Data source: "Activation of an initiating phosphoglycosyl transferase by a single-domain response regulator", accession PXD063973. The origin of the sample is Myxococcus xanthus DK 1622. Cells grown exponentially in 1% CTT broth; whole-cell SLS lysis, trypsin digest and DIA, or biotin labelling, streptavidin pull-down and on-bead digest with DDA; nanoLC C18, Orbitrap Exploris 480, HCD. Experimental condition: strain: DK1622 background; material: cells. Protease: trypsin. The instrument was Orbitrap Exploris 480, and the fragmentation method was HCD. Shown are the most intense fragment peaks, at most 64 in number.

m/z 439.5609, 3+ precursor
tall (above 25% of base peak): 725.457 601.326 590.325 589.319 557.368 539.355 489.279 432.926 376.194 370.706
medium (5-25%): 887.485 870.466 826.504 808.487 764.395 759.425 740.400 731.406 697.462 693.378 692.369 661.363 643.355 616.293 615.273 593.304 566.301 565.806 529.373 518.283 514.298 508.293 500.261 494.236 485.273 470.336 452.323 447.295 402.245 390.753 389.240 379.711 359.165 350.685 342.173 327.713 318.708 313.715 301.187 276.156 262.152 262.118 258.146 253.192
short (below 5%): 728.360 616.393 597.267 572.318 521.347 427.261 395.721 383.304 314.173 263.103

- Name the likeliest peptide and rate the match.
  N(+0.98)ADKQGLAELEK
Assignment confidence: confident

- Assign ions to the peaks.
  276.156 -> y2+, 389.240 -> y3+, 518.283 -> y4+, 589.319 -> y5+, 759.425 -> y7+, 887.485 -> y8+, 508.293 -> y9++, 565.806 -> y10++, 601.326 -> y11++, 615.273 -> b6+, 728.360 -> b7+, 258.146 -> y2-H2O+, 597.267 -> b6-H2O+, 314.173 -> internal LAE

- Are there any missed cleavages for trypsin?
  Cleavage did not occur after K4; the total is 1.

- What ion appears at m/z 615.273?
  The ion observed at m/z 615.273 is b6+. It represents the first 6 residues (NADKQG), charge 1+.

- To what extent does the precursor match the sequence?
  Calculation gives m/z 439.5613, hence an error of -0.8 ppm.